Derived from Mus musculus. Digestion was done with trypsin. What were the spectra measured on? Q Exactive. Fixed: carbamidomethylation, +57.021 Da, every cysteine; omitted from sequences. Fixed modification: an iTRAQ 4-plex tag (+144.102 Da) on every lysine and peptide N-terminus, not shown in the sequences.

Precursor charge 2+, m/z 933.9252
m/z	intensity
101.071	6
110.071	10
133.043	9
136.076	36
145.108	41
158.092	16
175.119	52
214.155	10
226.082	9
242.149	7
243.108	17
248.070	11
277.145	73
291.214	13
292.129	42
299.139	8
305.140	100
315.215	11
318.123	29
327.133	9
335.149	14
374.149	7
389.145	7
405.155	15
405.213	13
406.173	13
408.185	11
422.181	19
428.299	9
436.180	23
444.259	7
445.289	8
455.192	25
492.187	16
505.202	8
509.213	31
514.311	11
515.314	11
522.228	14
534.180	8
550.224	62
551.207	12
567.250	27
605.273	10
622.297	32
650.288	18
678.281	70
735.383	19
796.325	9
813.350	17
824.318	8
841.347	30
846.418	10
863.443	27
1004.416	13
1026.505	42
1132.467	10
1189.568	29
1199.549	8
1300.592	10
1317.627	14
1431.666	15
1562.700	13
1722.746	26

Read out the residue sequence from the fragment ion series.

The precursor m/z of 933.9252 at charge 2+ translates to a neutral mass of 1865.836 Da.

Take water plus a proton (19.018) as the start and read the y series from the C-terminus:
y1 175.119: +156.101 = R
y2 335.149: +160.030 = C(+57.02)
y3 422.181: +87.032 = S
y4 509.213: +87.032 = S
y5 622.297: +113.084 = L/I
y6 735.383: +113.086 = L/I
y7 863.443: +128.060 = Q
y8 1026.505: +163.062 = Y
y9 1189.568: +163.063 = Y
y10 1317.627: +128.059 = Q
y11 1431.666: +114.039 = N
y12 1562.700: +131.034 = M
Interval from the last y ion to the full peptide (MH+): 304.14 = C(+57.02) with the terminal +144.10

b series, N-terminal residue first, counted from a proton (1.007):
b1 305.140: +304.133 = C(+57.02) with the terminal +144.10
b2 436.180: +131.040 = M
b3 550.224: +114.044 = N
b4 678.281: +128.057 = Q
b5 841.347: +163.066 = Y
b6 1004.416: +163.069 = Y
b7 1132.467: +128.051 = Q

Result: CMNQYYQILSSCR, 1865.834 Da (calculated). Caveat: nothing in these steps tells L from I.

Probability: 0.99
Ion assignments:
m/z 101.07: imm(Q)
m/z 133.04: imm(C(cam))
m/z 136.08: imm(Y)
m/z 145.11: whole tag
m/z 158.09: y1-17
m/z 175.12: y1
m/z 214.16: internal QI-28
m/z 242.15: internal QI
m/z 243.11: internal NQ
m/z 248.07: internal SC
m/z 277.15: a1
m/z 292.13: internal QY
m/z 299.14: internal YY-28
m/z 305.14: b1
m/z 318.12: y2-17
m/z 327.13: internal YY
m/z 335.15: y2
m/z 374.15: internal MNQ
m/z 405.16: y3-17
m/z 405.21: internal YQI
m/z 406.17: internal NQY
m/z 408.19: a2
m/z 422.18: y3
m/z 436.18: b2
m/z 455.19: internal QYY
m/z 492.19: y4-17
m/z 509.21: y4
m/z 522.23: a3
m/z 550.22: b3
m/z 605.27: y5-17
m/z 622.30: y5
m/z 650.29: a4
m/z 678.28: b4
m/z 735.38: y6
m/z 813.35: a5
m/z 824.32: b5-17
m/z 841.35: b5
m/z 846.42: y7-17
m/z 863.44: y7
m/z 1004.42: b6
m/z 1026.51: y8
m/z 1132.47: b7
m/z 1189.57: y9
m/z 1300.59: y10-17
m/z 1317.63: y10
m/z 1431.67: y11
m/z 1562.70: y12